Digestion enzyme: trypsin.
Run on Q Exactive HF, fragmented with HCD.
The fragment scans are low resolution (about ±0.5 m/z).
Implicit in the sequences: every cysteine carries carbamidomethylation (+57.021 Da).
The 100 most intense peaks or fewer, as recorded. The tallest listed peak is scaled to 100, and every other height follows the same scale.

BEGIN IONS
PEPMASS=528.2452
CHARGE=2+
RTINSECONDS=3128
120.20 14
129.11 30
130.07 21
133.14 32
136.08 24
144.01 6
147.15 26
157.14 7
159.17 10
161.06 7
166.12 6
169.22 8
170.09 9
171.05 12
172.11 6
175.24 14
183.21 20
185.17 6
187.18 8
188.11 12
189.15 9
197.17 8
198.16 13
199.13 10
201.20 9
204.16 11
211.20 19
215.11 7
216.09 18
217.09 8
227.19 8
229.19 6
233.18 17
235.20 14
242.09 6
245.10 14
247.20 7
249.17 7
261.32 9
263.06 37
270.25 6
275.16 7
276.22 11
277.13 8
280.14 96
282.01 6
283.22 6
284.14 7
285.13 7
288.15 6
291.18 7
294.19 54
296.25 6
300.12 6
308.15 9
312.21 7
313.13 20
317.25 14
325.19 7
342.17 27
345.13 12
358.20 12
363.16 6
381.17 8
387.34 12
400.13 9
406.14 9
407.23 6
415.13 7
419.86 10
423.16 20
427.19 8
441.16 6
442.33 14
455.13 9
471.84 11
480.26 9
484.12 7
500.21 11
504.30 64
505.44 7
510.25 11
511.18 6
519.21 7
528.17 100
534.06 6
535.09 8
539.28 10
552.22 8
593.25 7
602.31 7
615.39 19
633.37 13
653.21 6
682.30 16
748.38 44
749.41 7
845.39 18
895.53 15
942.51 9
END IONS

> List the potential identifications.
CFDEPLFK - 0.99

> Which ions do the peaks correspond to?
| m/z | ion |
|---|---|
| 120.20 | immonium F |
| 129.11 | y1-H2O |
| 133.14 | a1 |
| 147.15 | y1 |
| 276.22 | y2-H2O |
| 280.14 | a2 |
| 294.19 | y2 |
| 308.15 | b2 |
| 317.25 | y5^2+ |
| 423.16 | b3 |
| 504.30 | y4 |
| 505.44 | y4 iso1 |
| 519.21 | precursor-H2O^2+ |
| 552.22 | b4 |
| 615.39 | y5-H2O |
| 633.37 | y5 |
| 748.38 | y6 |
| 749.41 | y6 iso1 |
| 895.53 | y7 |

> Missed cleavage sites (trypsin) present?
Zero missed sites.